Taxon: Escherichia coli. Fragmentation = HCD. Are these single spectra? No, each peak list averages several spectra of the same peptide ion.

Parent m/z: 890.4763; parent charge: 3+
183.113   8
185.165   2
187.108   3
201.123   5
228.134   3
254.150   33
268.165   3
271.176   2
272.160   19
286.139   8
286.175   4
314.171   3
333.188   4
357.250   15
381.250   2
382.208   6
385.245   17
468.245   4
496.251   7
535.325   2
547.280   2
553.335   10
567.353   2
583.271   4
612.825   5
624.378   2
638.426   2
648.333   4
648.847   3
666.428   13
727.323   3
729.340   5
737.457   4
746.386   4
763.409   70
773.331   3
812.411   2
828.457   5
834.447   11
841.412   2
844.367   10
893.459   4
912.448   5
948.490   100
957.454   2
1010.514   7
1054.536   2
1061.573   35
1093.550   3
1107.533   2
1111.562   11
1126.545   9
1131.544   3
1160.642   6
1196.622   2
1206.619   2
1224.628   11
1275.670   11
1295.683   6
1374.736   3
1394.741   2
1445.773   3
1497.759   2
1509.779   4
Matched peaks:
183.113	b2-H2O
201.123	b2
228.134	internal LGG
254.150	b3-H2O
268.165	internal PGI
272.160	b3
286.139	internal AVD
286.175	internal TAL
314.171	internal VDV
333.188	y3
357.250	a4
382.208	y7++
385.245	b4
468.245	internal PAIAD
496.251	y4
535.325	b6-H2O
553.335	b6
583.271	internal PAIADD
737.457	b8
746.386	y7-NH3
763.409	y7
834.447	y8
948.490	y10
1054.536	b11
1061.573	y11
1093.550	b12-H2O
1111.562	b12
1160.642	y12
1275.670	y13
1295.683	b14
1374.736	y14
1394.741	b15
1445.773	y15
1509.779	b16
Match: VTALPAIADDSGLAVDVLGGAPGIYSAR (99%)
Formula: C118H193N31O39
Monoisotopic mass: 2668.4072 Da
Cleavages seen: 17 of 27
From protein: dITP/XTP pyrophosphatase (rdgB, P52061)
Residues: 60-87
Taxon: Escherichia coli